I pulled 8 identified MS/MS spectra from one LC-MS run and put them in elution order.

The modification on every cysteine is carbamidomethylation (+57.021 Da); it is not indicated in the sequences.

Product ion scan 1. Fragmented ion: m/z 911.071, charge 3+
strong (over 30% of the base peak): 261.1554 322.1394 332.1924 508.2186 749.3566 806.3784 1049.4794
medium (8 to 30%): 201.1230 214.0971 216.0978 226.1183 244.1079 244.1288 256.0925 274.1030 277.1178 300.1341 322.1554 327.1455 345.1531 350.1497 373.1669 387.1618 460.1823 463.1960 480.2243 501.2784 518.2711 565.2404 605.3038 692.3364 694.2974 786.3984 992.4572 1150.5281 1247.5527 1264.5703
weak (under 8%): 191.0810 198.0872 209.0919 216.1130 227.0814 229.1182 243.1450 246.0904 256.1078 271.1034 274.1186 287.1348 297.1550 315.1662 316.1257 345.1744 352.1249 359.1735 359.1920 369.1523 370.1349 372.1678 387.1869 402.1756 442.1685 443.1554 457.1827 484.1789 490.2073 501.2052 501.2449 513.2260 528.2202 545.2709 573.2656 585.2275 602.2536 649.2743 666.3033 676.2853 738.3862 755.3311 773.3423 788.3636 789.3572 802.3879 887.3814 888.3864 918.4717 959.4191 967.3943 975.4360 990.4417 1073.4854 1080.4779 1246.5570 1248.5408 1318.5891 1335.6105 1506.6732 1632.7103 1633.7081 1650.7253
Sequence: SAYWWGTDIGSGNANTGWGGSSWANK isolated at M+1 (secure, 99%)
Mods: none | Intensity explained: 74% | Observed mass: 2730.191 Da (M+1 peak)
Peak identities: {"y8": 806.3784, "b3": 322.1394, "y3": 332.1924, "y2": 261.1554, "y10": 1049.4794, "b4": 508.2186, "y7": 749.3566, "int(YW)": 350.1497, "y9": 992.4572, "y11": 1150.5281, "y4": 518.2711, "a4": 480.2243, "y5": 605.3038, "int(YW-CO)": 322.1554, "y12": 1264.5703, "y2-NH3": 244.1288, "int(WGTD)": 460.1823, "b5": 694.2974, "int(GTD-H2O)": 256.0925, "y6": 692.3364, "int(WW)": 373.1669, "int(WG)": 244.1079, "y12-NH3": 1247.5527, "int(NT)": 216.0978, "int(WGT)": 345.1531, "int(GTD)": 274.1030, "int(WGT-H2O)": 327.1455, "int(DI-CO)": 201.1230, "y9-NH3": 975.4360, "y12-H2O": 1246.5570, "b4-H2O": 490.2073, "a5": 666.3033, "y17": 1650.7253, "int(SW)": 274.1186, "y3-NH3": 315.1662, "int(SW-H2O)": 256.1078, "int(WG-CO)": 216.1130, "y13": 1335.6105, "int(NT-H2O)": 198.0872, "int(TGWG)": 402.1756, "b5-H2O": 676.2853, "int(DI)": 229.1182, "int(GSGN)": 316.1257, "y4-NH3": 501.2449, "y8-H2O": 788.3636, "y17-NH3": 1633.7081, "int(WAN)": 372.1678, "y8-NH3": 789.3572, "int(GTDI)": 387.1869, "y13-NH3": 1318.5891, "b9": 1080.4779, "b8": 967.3943, "y15": 1506.6732, "y2-H2O": 243.1450, "y20^2+": 990.4417, "int(ANT)": 287.1348, "y17-H2O": 1632.7103}

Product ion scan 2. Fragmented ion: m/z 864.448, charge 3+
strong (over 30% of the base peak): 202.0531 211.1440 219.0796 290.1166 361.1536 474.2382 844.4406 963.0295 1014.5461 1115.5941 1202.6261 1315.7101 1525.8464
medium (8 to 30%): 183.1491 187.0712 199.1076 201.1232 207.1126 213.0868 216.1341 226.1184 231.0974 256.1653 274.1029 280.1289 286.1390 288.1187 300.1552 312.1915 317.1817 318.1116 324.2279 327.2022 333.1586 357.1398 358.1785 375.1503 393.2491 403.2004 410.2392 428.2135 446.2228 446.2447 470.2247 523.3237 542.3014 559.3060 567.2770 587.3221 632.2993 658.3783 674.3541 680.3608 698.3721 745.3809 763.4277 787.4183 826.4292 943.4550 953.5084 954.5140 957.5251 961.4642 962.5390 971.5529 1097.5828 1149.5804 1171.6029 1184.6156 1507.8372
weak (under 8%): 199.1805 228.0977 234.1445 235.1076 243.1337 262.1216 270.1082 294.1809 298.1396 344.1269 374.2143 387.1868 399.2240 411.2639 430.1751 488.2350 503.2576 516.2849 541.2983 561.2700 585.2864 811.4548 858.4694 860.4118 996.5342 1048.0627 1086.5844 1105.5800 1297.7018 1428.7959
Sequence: ESVDSM(+15.99)PGVDRLSIDLLLEEAQR isolated at M+3 (probable, 85%)
Mods: oxidation on M6 | Intensity explained: 5% | Observed mass: 2590.322 Da (M+3 peak)
Peak identities: {"y17^2+": 962.5390, "y6": 745.3809, "y5": 632.2993, "y8": 971.5529, "y4": 503.2576, "b3-H2O": 298.1396, "y3": 374.2143, "y7": 858.4694, "y9": 1086.5844}

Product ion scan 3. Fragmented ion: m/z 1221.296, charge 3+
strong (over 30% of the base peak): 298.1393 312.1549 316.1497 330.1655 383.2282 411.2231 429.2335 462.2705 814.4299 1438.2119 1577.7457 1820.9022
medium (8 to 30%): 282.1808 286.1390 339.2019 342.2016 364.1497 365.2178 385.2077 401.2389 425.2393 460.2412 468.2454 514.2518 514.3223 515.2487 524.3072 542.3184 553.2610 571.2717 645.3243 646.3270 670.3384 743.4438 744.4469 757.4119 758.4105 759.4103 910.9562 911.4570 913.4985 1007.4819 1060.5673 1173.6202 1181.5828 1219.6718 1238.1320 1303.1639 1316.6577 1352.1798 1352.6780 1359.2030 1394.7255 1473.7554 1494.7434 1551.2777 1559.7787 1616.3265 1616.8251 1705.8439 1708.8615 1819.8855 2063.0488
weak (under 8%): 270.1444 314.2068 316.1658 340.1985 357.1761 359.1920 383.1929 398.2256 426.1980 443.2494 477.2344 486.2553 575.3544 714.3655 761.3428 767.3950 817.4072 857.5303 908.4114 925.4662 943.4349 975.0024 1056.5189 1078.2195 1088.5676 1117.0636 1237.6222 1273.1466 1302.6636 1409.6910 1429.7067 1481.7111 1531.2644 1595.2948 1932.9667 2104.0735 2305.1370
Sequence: IDTVLGDASALEEGLLNKPGGKEYEFVGPSLTDPK isolated at M+2 (secure, 99%)
Mods: none | Intensity explained: 60% | Observed mass: 3660.866 Da (M+2 peak)
Peak identities: {"b3": 330.1655, "b3-H2O": 312.1549, "b4-H2O": 411.2231, "b4": 429.2335, "y8": 814.4299, "y17": 1820.9022, "int(DTV-H2O)": 298.1393, "int(DTV)": 316.1497, "y31^2+ isotope": 1616.8251, "y30^2+": 1559.7787, "a4": 401.2389, "y12": 1352.6780, "int(LGD)": 286.1390, "y23^2+": 1238.1320, "int(PSLTD)": 514.2518, "y7 2nd isotope": 759.4103, "y7 isotope": 758.4105, "y24^2+ isotope": 1303.1639, "y7": 757.4119, "y31^2+": 1616.3265, "y17^2+ isotope": 911.4570, "y9": 913.4985, "y10": 1060.5673, "y25^2+": 1359.2030, "b5": 542.3184, "y28^2+": 1473.7554, "b5-H2O": 524.3072, "y26^2+": 1394.7255, "y22^2+": 1173.6202, "a5": 514.3223, "y4": 460.2412, "int(VLGD)": 385.2077, "y17^2+": 910.9562, "b33^2+": 1708.8615, "y30-NH3^2+": 1551.2777, "y19": 2063.0488, "y16-H2O": 1705.8439, "y24^2+": 1302.6636, "y13": 1481.7111, "int(LGDA)": 357.1761, "b7": 714.3655, "b8-H2O": 767.3950, "b10-H2O": 925.4662, "int(TVL)": 314.2068, "y3": 359.1920, "int(NKP)": 340.1985, "y29^2+": 1531.2644, "y18^2+": 975.0024, "y20^2+": 1088.5676}

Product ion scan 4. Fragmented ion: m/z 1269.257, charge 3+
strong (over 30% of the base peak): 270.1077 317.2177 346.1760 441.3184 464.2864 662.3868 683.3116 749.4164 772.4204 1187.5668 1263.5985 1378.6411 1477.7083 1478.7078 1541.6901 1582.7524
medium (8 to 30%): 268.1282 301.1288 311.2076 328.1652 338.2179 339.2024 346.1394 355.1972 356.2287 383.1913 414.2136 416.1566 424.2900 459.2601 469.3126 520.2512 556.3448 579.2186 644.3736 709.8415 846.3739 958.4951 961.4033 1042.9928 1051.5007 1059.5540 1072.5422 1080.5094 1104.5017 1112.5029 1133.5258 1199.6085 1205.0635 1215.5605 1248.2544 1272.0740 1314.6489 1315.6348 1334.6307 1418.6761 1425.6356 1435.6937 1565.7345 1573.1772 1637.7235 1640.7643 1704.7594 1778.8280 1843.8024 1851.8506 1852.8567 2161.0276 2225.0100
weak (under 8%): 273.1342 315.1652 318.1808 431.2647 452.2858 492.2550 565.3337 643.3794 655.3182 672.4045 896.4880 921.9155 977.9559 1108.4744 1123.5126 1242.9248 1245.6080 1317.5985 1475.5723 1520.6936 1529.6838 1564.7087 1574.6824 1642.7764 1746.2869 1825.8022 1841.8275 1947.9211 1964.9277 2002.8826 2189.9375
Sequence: KLNISSEWNDFTFPGDIHYYN(+0.98)GM(+15.99)YFSPTFIGK (secure, 99%)
Mods: deamidation on N21 and oxidation on M23 | Intensity explained: 71% | Observed mass: 3804.749 Da
Peak identities: {"y6": 662.3868, "y3": 317.2177, "y7": 749.4164, "b13": 1582.7524, "y11": 1263.5985, "int(PGD)": 270.1077, "y4": 464.2864, "a4": 441.3184, "b10": 1187.5668, "int(TFP)": 346.1760, "y12": 1378.6411, "y13": 1541.6901, "int(PGDIHY)": 683.3116, "b7": 772.4204, "y11-CH4SO": 1199.6085, "b16 isotope": 1852.8567, "int(PGDIH)": 520.2512, "int(WN)": 301.1288, "b12": 1435.6937, "b8": 958.4951, "b4": 469.3126, "y19^2+": 1112.5029, "y14": 1704.7594, "int(IHY)": 414.2136, "b3-NH3": 339.2024, "b11": 1334.6307, "int(TFP-H2O)": 328.1652, "int(PGDI)": 383.1913, "y14-CH4SO": 1640.7643, "b16": 1851.8506, "y9": 1059.5540, "y19-CH4SO^2+": 1080.5094, "b18^2+": 1051.5007, "int(PTFI)": 459.2601, "b21^2+": 1272.0740, "b13-NH3": 1565.7345, "y26-H2O^2+": 1573.1772, "int(HYYN(+0.98))": 579.2186, "b3": 356.2287, "b3-H2O": 338.2179, "b9": 1072.5422, "b18-NH3^2+": 1042.9928, "b5": 556.3448, "y6-H2O": 644.3736, "int(WND)": 416.1566, "b17": 1964.9277, "int(FIG)": 318.1808, "b4-NH3": 452.2858, "int(WN-CO)": 273.1342, "b17-NH3": 1947.9211, "b11-NH3": 1317.5985, "y15": 1841.8275, "int(NIS)": 315.1652, "y8": 896.4880, "y16^2+": 977.9559, "b6": 643.3794, "y5": 565.3337, "y11-H2O": 1245.6080}

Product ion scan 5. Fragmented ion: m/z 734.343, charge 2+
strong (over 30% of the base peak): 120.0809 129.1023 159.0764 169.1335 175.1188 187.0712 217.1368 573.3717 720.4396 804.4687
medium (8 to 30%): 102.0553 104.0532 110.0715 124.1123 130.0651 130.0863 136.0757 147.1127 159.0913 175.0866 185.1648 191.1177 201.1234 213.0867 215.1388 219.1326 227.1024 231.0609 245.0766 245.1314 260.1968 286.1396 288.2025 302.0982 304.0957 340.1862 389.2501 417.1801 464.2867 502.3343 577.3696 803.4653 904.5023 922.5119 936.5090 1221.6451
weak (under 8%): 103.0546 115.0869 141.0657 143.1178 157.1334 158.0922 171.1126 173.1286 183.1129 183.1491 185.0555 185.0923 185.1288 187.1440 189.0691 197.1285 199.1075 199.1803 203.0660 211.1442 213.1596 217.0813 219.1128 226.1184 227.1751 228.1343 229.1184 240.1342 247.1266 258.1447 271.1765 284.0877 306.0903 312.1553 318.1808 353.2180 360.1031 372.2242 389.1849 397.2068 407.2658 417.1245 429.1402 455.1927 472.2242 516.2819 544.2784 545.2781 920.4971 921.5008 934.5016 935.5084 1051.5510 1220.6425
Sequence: DADDEW(+15.99)FALTLR (probable, 90%)
Mods: oxidation on W6 | Intensity explained: 32% | Observed mass: 1466.671 Da
Peak identities: {"imm. F": 120.0809, "y6": 720.4396, "a2": 159.0764, "b2": 187.0712, "y5": 573.3717, "y1": 175.1188, "y3": 389.2501, "b3": 302.0982, "y4": 502.3343, "imm. W": 159.0913, "y7": 922.5119, "y7-H2O": 904.5023, "y2": 288.2025, "imm. E": 102.0553, "b4": 417.1245, "y1-NH3": 158.0922, "int(DDE)": 360.1031, "y8": 1051.5510, "y3-NH3": 372.2242, "b3-H2O": 284.0877, "y2-NH3": 271.1765}

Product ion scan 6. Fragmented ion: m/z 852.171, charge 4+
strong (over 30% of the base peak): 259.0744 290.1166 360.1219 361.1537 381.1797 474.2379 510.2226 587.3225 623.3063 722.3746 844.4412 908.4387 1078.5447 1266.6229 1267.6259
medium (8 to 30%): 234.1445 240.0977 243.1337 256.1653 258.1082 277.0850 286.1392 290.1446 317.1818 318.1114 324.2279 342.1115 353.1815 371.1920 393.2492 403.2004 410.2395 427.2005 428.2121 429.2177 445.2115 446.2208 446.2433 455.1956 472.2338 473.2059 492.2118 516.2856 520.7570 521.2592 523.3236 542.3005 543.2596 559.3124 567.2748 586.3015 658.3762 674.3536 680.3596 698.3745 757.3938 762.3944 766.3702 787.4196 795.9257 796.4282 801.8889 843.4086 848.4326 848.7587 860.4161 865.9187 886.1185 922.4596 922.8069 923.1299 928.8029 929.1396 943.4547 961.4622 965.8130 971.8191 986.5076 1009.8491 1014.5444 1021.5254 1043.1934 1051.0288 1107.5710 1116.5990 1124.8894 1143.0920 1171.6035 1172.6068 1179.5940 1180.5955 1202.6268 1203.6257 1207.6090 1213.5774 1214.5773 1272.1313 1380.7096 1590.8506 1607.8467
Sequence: EM(+15.99)TLEQLEEALEKLQAVVAERQETEAEDR isolated at M+2 (secure, 98%)
Mods: oxidation on M2 | Intensity explained: 21% | Observed mass: 3404.655 Da (M+2 peak)
Peak identities: {"b3-H2O": 360.1219, "b2-H2O": 259.0744, "y16^2+": 922.4596, "y25^3+": 971.8191, "y18^2+": 1051.0288, "y15^2+": 865.9187, "b24^3+": 929.1396, "b17^2+": 986.5076, "y23^3+": 886.1185, "y19^2+": 1107.5710, "y2": 290.1446, "y14^2+": 801.8889, "y22^2+": 1272.1313, "b2": 277.0850, "y21^2+": 1207.6090, "y20^2+": 1143.0920, "b4-H2O": 473.2059, "y27^3+": 1043.1934, "int(LEQ)": 371.1920, "y20^3+": 762.3944, "y13^2+": 766.3702, "int(LEQ-H2O)": 353.1815, "y24^3+": 928.8029}

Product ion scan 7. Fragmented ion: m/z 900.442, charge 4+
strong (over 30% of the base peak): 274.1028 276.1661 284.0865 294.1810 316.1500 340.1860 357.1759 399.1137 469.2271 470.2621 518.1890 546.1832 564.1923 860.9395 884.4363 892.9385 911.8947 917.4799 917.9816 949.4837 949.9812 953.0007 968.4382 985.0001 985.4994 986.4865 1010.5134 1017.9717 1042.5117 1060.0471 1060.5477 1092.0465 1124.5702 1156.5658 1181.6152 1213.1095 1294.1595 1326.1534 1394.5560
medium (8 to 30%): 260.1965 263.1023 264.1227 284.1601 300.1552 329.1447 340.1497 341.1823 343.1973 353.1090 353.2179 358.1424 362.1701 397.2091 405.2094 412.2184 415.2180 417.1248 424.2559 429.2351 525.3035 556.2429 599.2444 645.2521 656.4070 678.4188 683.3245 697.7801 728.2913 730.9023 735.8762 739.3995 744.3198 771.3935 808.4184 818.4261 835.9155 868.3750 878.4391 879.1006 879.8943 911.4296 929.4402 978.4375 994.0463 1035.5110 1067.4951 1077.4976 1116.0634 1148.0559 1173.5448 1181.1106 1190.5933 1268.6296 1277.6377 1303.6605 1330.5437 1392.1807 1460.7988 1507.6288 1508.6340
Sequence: GIATSLTGDMPEIEVDAINEALQALHM(+15.99)RAEETR isolated at M+1 (probable, 90%)
Mods: oxidation on M27 | Intensity explained: 57% | Observed mass: 3597.739 Da (M+1 peak)
Peak identities: {"y20^2+": 1156.5658, "y15^2+": 892.9385, "y18^2+": 1042.5117, "y23^2+": 1326.1534, "y17^2+ isotope": 985.4994, "int(TGD)": 274.1028, "y18-CH4SO^2+": 1010.5134, "y20-CH4SO^2+": 1124.5702, "y21^2+": 1213.1095, "y15-CH4SO^2+": 860.9395, "y19^2+": 1092.0465, "y19-CH4SO^2+ isotope": 1060.5477, "y23-CH4SO^2+": 1294.1595, "y17-CH4SO^2+": 953.0007, "y17^2+": 985.0001, "y2": 276.1661, "y16^2+ isotope": 949.9812, "y23^3+": 884.4363, "y16-CH4SO^2+ isotope": 917.9816, "int(PEI)": 340.1860, "y21-CH4SO^2+ isotope": 1181.6152, "y19-CH4SO^2+": 1060.0471, "int(PEIE)": 469.2271, "y16^2+": 949.4837, "int(INE)": 357.1759, "y16-CH4SO^2+": 917.4799, "y22^2+": 1277.6377, "b5-H2O": 412.2184, "y13^2+": 771.3935, "b10-H2O": 929.4402, "y14^2+": 835.9155, "b6-H2O": 525.3035, "b4": 343.1973, "b12": 1173.5448, "y21-CH4SO^2+": 1181.1106, "y20-NH3^2+": 1148.0559, "y3": 405.2094, "y12^2+": 735.8762, "int(DAI)": 300.1552, "int(MPE)": 358.1424, "int(PEIEVD)": 683.3245, "y13-CH4SO^2+": 739.3995}

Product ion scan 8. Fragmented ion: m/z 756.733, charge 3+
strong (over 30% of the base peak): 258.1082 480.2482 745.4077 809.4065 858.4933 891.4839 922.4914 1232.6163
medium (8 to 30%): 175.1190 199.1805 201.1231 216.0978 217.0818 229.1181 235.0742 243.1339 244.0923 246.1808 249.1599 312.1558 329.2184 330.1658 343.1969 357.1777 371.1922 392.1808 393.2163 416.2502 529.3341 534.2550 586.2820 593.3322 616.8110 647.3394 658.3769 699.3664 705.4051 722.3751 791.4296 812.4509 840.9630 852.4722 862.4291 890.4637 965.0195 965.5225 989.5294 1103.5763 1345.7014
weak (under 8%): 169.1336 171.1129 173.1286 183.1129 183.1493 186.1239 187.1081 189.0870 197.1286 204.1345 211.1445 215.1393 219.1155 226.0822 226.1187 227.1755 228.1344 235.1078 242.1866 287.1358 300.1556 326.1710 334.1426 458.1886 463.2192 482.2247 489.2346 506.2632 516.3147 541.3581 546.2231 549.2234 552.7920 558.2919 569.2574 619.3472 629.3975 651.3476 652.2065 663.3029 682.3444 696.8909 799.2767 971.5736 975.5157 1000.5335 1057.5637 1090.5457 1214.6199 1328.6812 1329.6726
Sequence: AADLYLKDVNELISELSM(+15.99)VK isolated at M+1 (secure, 99%)
Mods: oxidation on M18 | Intensity explained: 57% | Observed mass: 2267.177 Da (M+1 peak)
Peak identities: {"y7": 809.4065, "b3": 258.1082, "y7-CH4SO": 745.4077, "y8": 922.4914, "y4": 480.2482, "y8-CH4SO": 858.4933, "b11": 1232.6163, "y5": 593.3322, "b5": 534.2550, "y4-CH4SO": 416.2502, "a4": 343.1969, "b4": 371.1922, "y6": 722.3751, "b11^2+": 616.8110, "y5-CH4SO": 529.3341, "b9": 989.5294, "y3": 393.2163, "b10": 1103.5763, "b8": 890.4637, "int(ISE)": 330.1658, "b6": 647.3394, "y6-CH4SO": 658.3769, "y2": 246.1808, "b12": 1345.7014, "y3-CH4SO": 329.2184, "int(DLY)": 392.1808, "int(ISE-H2O)": 312.1558, "int(NEL)": 357.1777, "a5": 506.2632, "a6": 619.3472, "y9-CH4SO": 971.5736, "int(ADL)": 300.1556, "int(DVNE)": 458.1886, "y4-NH3": 463.2192, "int(SM(+15.99)V)": 334.1426, "b12-NH3": 1328.6812}

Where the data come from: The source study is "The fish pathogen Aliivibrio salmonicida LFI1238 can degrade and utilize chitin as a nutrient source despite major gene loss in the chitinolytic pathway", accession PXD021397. The biological source of the sample is Aliivibrio salmonicida LFI1238. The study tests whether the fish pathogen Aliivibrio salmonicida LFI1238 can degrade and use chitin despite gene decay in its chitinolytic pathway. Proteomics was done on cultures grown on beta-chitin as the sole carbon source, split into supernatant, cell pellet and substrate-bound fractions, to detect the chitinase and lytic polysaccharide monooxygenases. Recorded for this sample: strain: LFI1238; medium: minimal medium with 1% beta-chitin as sole carbon source; time: mid-exponential phase. Digested with trypsin. Precursors were fragmented using HCD; instrument: Q Exactive.